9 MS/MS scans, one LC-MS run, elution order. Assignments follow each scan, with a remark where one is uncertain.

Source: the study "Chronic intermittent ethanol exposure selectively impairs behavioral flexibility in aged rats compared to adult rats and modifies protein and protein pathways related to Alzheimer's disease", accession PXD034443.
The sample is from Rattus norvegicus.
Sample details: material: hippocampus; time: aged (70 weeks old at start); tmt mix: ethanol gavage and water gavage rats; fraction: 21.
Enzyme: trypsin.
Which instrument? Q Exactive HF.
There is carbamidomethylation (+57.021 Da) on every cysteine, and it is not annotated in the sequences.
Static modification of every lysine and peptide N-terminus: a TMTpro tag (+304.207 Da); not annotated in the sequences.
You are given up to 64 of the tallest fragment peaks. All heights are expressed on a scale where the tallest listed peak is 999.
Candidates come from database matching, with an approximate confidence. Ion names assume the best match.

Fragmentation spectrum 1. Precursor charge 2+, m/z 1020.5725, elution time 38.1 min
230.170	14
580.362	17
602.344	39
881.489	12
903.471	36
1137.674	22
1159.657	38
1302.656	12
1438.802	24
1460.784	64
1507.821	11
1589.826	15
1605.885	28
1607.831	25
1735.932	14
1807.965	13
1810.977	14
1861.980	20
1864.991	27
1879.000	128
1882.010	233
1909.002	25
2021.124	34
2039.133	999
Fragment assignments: {"y2 +EK": 580.362, "y5 +VSD": 881.489, "y8 +GKD(+21.98)": 1507.821, "b5": 1159.657, "b8 +VSD": 1460.784, "b9 +E": 1589.826}
Proposed peptide: EVGKDVSDEK with a sodium ion in place of a proton (+21.982 Da) (unlocalised), 40%
Observed mass: 2039.130 Da

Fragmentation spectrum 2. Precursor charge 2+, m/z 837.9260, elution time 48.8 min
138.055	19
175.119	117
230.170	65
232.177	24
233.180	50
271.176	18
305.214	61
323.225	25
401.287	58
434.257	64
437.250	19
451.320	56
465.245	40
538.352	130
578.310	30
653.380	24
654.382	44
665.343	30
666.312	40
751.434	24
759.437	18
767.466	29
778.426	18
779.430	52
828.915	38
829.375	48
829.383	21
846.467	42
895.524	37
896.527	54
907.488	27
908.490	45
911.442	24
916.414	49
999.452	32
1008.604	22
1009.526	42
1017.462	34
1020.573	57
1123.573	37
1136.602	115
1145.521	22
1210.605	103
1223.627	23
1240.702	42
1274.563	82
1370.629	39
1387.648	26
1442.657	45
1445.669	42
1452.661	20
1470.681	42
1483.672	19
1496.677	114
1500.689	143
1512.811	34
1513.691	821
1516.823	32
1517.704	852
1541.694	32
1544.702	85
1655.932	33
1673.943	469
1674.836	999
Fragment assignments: {"y1 +R": 175.119, "y3 +LL": 401.287, "y6 +TQE": 759.437, "y7 +S": 846.467, "y8 +Y": 1009.526, "y9 +N": 1123.573, "y10 +S": 1210.605, "b1 +C": 465.245, "b4 +SNY": 829.383, "b5 +S": 916.414, "b6 +T": 1017.462, "b7 +Q": 1145.521, "b8 +E": 1274.563, "b9 +L": 1387.648, "y2-NH3": 271.176, "b6-H2O": 999.452, "b9-NH3": 1370.629, "a1": 437.250, "p-H2O²⁺": 828.915, "p": 1674.836, "tag ion": 305.214}
Proposed peptide: CSNYSTQELLR, 90%
PTMs: only the fixed ones
Elemental formula: C64[13C]7H116N18[15N]2O24S
Cleavages seen: 10 of 10
Protein's organism: Rattus norvegicus
Observed mass: 1673.837 Da

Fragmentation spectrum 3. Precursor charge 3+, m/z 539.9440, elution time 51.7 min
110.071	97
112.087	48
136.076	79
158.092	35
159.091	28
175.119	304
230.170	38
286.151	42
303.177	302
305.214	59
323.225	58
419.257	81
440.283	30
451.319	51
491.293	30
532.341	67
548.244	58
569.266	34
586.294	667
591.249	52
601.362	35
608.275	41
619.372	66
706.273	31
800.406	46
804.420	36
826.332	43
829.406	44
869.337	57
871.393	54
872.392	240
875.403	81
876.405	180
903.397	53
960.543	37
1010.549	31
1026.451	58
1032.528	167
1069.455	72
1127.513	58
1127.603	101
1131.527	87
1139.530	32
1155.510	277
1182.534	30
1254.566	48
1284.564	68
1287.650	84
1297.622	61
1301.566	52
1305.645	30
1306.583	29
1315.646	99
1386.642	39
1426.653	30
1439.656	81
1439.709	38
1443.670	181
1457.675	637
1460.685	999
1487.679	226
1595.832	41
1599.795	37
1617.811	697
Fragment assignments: {"y1 +R": 175.119, "y2 +Q": 303.177, "y5 +GPE": 586.294, "b1 +N": 419.257, "b2 +L": 532.341, "b3 +S": 619.372, "b6 +IYD(+21.98)": 1032.528, "b9 +GPE": 1315.646, "y1-NH3": 158.092, "y2-NH3": 286.151, "y5-NH3": 569.266, "y6-NH3": 706.273, "y7-NH3": 869.337, "y9-NH3": 1069.455, "y10-NH3": 1182.534, "b3-H2O": 601.362, "a9": 1287.650, "p": 1617.811, "imm(R-NH3)": 112.087, "imm(Y)": 136.076, "tag ion": 305.214}
Proposed peptide: NLSIYDGPEQR plus a sodium ion in place of a proton (+21.982 Da), site not determined, 90%
Protein's organism: Rattus norvegicus
Observed mass: 1616.810 Da

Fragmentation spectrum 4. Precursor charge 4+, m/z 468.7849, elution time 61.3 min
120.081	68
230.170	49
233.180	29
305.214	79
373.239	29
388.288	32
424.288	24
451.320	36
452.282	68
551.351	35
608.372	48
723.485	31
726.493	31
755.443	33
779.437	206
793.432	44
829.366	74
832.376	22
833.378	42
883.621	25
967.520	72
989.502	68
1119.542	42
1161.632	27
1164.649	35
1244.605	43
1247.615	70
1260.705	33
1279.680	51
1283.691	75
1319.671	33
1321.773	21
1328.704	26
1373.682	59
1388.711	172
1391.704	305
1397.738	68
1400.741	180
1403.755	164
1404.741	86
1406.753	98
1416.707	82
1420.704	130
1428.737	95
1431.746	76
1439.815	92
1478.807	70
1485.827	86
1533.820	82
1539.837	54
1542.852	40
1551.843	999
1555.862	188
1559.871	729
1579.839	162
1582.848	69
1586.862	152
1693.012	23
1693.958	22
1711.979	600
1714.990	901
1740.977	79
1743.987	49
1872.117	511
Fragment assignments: {"y1 +K": 451.320, "y2 +K": 883.621, "y6": 1321.773, "b1 +F": 452.282, "b2 +V": 551.351, "b3 +G": 608.372, "b4 +F": 755.443, "b6 +PD(+21.98)": 989.502, "a1": 424.288, "p": 1872.117, "imm(F)": 120.081, "tag ion": 305.214}
Proposed peptide: FVGFPDKK with a sodium ion in place of a proton (+21.982 Da) (unlocalised), 40%
Observed mass: 1871.110 Da

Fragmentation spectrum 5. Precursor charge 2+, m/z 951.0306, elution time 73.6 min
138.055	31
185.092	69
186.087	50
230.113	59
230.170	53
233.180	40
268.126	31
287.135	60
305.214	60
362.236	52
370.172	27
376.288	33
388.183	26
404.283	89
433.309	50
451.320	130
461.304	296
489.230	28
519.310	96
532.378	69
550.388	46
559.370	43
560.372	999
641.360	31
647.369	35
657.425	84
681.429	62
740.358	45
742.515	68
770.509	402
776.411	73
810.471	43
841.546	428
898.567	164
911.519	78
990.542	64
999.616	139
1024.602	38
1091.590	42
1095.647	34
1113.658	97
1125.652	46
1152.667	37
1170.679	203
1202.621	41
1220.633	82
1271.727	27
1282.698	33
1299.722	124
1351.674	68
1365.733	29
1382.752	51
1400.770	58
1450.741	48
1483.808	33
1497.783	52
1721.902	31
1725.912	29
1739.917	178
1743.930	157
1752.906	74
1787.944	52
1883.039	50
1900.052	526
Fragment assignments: {"y1 +K": 451.320, "y2 +V": 550.388, "y3 +M": 681.429, "y4 +E": 810.471, "y5 +T": 911.519, "y6 +L": 1024.602, "y7 +T": 1125.652, "y9 +QE": 1382.752, "y10 +D": 1497.783, "b1 +V": 404.283, "b2 +D": 519.310, "b3 +Q": 647.369, "b4 +E": 776.411, "b6 +TL": 990.542, "b7 +T": 1091.590, "b8 +E": 1220.633, "b9 +M": 1351.674, "b10 +V": 1450.741, "y1-H2O": 433.309, "y2-H2O": 532.378, "y9-NH3": 1365.733, "b8-H2O": 1202.621, "a1": 376.288, "tag ion": 305.214}
Proposed peptide: VDQETLTEMVK, 99%
PTMs: only the fixed ones
Elemental formula: C70[13C]14H143N15[15N]4O27S
Cleavages seen: 10 of 10
Observed mass: 1900.047 Da

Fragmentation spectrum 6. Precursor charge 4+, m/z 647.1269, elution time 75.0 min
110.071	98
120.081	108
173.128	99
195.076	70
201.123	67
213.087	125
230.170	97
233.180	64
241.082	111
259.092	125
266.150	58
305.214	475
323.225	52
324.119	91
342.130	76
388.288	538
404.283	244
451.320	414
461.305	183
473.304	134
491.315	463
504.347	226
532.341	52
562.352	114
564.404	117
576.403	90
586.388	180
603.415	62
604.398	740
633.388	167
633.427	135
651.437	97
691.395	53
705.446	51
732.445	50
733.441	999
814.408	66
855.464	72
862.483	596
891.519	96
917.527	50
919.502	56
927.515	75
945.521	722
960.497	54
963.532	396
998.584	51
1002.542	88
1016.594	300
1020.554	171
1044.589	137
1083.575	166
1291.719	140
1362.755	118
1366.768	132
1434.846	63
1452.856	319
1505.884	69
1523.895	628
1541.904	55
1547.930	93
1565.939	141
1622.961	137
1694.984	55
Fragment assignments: {"y1 +K": 451.320, "y2 +L": 564.404, "y3 +S(-18.01)": 633.427, "y6 +EEE": 1020.554, "y7 +K": 1452.856, "y8 +A": 1523.895, "y9 +V": 1622.961, "b1 +V": 404.283, "b2 +S": 491.315, "b3 +I": 604.398, "b4 +E": 733.441, "b5 +E": 862.483, "b6 +T": 963.532, "b9 +VAK": 1565.939, "b10 +E": 1694.984, "y6-H2O": 1002.542, "y7-H2O": 1434.846, "y8-H2O": 1505.884, "b2-H2O": 473.304, "b3-H2O": 586.388, "b6-H2O": 945.521, "b7-H2O": 1044.589, "b9-H2O": 1547.930, "a3": 576.403, "a4": 705.446, "int SI-CO": 173.128, "int SI": 201.123, "int EE-H2O": 241.082, "int EE": 259.092, "int AK": 504.347, "int KE": 562.352, "int VAK": 603.415, "int AKE": 633.388, "int KEE": 691.395, "tag ion": 305.214}
Proposed peptide: VSIEETVAKEEES(-18.01)LK, 30%; or VSIEETVAKEE(-18.01)ESLK, 30%; or VSIEETVAKEEE(-18.01)SLK, 20%; or VSIEETVAKE(-18.01)EESLK, 10%
Positional isomers that this scan does not fully resolve.
Protein's organism: Rattus norvegicus
Observed mass: 2584.478 Da

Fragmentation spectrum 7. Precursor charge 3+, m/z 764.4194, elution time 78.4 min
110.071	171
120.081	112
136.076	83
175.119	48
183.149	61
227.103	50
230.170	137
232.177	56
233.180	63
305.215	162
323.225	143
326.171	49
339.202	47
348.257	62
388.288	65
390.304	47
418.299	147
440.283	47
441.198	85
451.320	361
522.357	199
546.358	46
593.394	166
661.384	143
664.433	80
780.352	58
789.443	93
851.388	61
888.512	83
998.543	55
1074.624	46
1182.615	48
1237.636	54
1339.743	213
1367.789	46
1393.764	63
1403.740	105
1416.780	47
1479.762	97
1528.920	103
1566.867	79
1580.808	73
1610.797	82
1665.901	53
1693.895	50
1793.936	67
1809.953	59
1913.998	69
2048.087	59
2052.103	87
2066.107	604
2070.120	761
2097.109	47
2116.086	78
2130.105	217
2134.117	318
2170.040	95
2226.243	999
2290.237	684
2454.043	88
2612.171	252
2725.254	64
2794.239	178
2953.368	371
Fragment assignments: {"y1 +K": 451.320, "y9": 1403.740, "b1 +L": 418.299, "b2 +Q": 546.358, "b3 +D": 661.384, "b4 +Q": 789.443, "b5 +V": 888.512, "b8 +PE(+21.98)T": 1237.636, "b10 +IE": 1479.762, "b11 +T": 1580.808, "b12 +L": 1693.895, "y9-CH4SO": 1339.743, "y11-CH4SO": 1566.867, "y13-CH4SO": 1809.953, "a1": 390.304, "a12": 1665.901, "tag ion": 305.215}
Proposed peptide: LQDQVPETIETLM(+15.99)K with a sodium ion in place of a proton (+21.982 Da); the site is not settled, 40%
Observed mass: 2290.236 Da

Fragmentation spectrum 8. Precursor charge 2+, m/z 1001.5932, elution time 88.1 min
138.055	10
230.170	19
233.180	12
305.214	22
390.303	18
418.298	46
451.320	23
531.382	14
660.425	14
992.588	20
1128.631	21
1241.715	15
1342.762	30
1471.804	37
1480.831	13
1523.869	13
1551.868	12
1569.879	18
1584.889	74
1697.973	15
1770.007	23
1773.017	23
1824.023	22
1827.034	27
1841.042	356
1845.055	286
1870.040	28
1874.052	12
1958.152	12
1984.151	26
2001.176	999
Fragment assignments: no ion series assigned
Proposed peptide: none found
Observed mass: 2001.172 Da

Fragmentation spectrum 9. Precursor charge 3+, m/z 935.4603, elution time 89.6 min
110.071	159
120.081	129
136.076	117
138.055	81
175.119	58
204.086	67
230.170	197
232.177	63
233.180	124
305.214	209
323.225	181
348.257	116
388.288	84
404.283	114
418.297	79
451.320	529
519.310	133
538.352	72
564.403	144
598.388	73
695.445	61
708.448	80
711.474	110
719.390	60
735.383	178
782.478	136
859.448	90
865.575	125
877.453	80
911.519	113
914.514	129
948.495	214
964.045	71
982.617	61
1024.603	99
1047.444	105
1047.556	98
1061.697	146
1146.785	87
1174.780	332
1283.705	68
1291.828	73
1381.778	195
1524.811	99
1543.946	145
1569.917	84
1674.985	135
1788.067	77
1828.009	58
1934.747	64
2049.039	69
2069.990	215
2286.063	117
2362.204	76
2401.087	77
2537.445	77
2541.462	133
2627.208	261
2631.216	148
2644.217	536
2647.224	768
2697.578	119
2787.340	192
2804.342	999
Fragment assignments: {"y1 +K": 451.320, "y2 +F": 598.388, "y3 +L": 711.474, "y15": 2069.990, "y17 +TD": 2286.063, "y18 +D": 2401.087, "b1 +V": 404.283, "b2 +D": 519.310, "b4 +TD": 735.383, "imm(F)": 120.081, "imm(Y)": 136.076, "tag ion": 305.214}
Proposed peptide: VDTDGNGYISCNELNDLFK plus a sodium ion in place of a proton (+21.982 Da), site not determined, 40%
Observed mass: 2803.359 Da